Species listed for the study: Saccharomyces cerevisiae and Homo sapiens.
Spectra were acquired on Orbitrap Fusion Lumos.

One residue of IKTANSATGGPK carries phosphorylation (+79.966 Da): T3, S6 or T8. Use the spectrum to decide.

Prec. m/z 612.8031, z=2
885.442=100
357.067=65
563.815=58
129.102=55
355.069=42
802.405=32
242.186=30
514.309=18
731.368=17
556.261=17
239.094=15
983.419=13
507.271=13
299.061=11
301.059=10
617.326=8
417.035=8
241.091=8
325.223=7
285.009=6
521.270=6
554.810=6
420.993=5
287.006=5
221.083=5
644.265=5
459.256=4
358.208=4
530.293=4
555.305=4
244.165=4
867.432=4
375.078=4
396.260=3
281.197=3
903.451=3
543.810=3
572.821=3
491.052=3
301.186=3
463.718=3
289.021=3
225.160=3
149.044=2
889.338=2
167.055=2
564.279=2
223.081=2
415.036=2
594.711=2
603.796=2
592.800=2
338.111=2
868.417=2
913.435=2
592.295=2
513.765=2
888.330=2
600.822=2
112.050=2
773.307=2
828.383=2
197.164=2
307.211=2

Ion(s) y7 at 617.326, y8 at 731.368 and y9 at 802.405: match for T3, no match for S6. Placement on T3 fits y7 at 617.326, y8 at 731.368 and y9 at 802.405; placement on T8 does not. Site: T3. Peptide: IKT[Phospho]ANSATGGPK.

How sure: confident, 99%
Peaks accounted for: y2 244.17, y3 301.19, y4 358.21, y5 459.26, y6 530.29, y7 617.33, y8 731.37, y9 802.41, y10 983.42, y11(2+) 556.26, b2 242.19, y1-H2O 129.10, y10-H3PO4 885.44, y11-H3PO4(2+) 507.27, b2-NH3 225.16, b3-H3PO4 325.22, b4-H3PO4 396.26, p-H3PO4(2+) 563.82, p-H2O(2+) 603.80